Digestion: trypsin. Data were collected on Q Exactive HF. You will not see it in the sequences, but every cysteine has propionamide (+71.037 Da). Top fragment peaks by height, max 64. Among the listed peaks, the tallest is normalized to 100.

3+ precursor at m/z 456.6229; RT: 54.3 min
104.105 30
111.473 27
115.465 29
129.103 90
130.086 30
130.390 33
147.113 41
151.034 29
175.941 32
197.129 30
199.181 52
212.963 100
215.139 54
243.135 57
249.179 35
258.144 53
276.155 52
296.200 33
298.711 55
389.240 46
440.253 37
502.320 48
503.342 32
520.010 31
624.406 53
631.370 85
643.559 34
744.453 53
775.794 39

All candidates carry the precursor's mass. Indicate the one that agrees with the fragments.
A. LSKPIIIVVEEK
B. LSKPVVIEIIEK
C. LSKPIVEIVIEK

Answer B: LSKPVVIEIIEK. How many b and y ions does each candidate match? 2 for A, 7 for B and 3 for C.

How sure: secure, 99%
Marked peaks: y1 +K (147.113), y2 +E (276.155), y3 +I (389.240), y4 +I (502.320), y5 +E (631.370), y6 +I (744.453), b6 (624.406), y1-H2O (129.103), y1-NH3 (130.086), y2-H2O (258.144)